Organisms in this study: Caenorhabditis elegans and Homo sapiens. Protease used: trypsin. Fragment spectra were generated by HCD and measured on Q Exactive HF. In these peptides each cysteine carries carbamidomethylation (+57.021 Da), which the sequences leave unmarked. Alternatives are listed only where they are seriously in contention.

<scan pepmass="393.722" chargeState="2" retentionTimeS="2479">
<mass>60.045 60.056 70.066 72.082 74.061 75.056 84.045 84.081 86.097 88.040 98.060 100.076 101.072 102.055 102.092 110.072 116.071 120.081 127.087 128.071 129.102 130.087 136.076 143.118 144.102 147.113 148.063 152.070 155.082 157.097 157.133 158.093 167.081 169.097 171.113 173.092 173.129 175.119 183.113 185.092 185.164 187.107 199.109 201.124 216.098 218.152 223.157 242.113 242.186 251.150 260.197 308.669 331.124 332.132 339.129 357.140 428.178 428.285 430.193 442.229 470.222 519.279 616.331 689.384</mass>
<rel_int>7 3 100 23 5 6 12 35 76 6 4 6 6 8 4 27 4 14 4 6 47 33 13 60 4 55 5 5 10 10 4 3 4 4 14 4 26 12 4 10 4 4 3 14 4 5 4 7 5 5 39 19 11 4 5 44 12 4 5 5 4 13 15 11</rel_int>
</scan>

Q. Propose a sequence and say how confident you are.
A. PSQDVLK
Est. probability: 0.95
Also possible: none

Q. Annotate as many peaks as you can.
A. [(147.113, "y1"), (260.197, "y2"), (689.384, "y6"), (185.092, "b2"), (428.178, "b4"), (129.102, "y1-H2O"), (130.087, "y1-NH3"), (242.186, "y2-H2O"), (167.081, "b2-H2O"), (157.097, "a2"), (216.098, "int SQ"), (331.124, "int SQD"), (430.193, "int SQDV"), (60.045, "imm S"), (70.066, "imm P"), (72.082, "imm V"), (84.045, "imm Q-NH3"), (84.081, "imm K-NH3"), (86.097, "imm L/I"), (88.040, "imm D"), (101.072, "imm Q")]

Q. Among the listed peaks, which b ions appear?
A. b2 and b4.

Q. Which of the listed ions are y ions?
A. y1, y2 and y6.

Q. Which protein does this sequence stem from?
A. Myosin, essential light chain (mlc-3, P53014, Caenorhabditis elegans), residues 4 to 10.

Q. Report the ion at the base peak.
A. m/z 70.066 = imm P; the immonium ion of proline.